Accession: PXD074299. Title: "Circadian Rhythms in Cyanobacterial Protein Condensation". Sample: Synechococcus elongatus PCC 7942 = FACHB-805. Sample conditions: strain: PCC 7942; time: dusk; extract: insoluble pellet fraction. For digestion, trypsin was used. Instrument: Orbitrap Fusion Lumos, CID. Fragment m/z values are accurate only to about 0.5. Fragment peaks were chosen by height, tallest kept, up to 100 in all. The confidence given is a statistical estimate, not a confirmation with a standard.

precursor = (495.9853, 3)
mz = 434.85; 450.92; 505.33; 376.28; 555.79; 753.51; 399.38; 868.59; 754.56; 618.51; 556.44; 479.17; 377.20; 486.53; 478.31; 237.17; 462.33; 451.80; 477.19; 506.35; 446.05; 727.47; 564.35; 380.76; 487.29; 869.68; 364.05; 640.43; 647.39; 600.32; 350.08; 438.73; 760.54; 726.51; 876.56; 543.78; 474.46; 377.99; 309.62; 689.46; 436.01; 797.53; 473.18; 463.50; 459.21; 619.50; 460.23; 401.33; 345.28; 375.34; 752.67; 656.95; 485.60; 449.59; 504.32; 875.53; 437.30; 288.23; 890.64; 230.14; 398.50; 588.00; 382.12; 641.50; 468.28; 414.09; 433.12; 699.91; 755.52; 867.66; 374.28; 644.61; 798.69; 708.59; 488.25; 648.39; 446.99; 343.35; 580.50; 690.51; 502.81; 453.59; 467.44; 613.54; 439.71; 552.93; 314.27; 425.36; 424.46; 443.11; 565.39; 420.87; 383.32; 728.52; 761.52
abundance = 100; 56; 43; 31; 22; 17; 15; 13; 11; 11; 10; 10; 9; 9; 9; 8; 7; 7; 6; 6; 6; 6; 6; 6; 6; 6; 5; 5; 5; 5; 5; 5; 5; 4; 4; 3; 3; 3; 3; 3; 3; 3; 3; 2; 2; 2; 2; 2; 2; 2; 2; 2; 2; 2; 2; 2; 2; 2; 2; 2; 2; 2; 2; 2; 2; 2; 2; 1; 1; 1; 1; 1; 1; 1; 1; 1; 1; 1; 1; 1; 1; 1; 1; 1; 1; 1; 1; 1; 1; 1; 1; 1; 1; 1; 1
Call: [TMT6plex]-LQAAIAALEK[TMT6plex] (firm)
PTMs: a TMT 6/10/11-plex tag on the N-terminus and a TMT 6/10/11-plex tag on K10
Chemical formula: C62[13C]8H122N14[15N]2O18
Calculated monoisotopic mass: 1484.9332 Da
Mass error: +0.6 ppm
Matched intensity: 49%
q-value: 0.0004
Measured neutral mass: 1484.934 Da
Order not shown by the fragments: L1-I5
Ion assignments: y1+ = 376.28, y1+ isotope = 377.20, y5++ = 380.76, b6++ = 399.38, b7++ = 434.85, y2+ = 505.33, y2+ isotope = 506.35, b9++ = 555.79, y3+ = 618.51, y3+ isotope = 619.50, y4+ = 689.46, y4+ isotope = 690.51, b5+ = 726.51, y5+ = 760.54, y5+ isotope = 761.52, b6+ = 797.53, b6+ isotope = 798.69, b7+ = 868.59, b7+ isotope = 869.68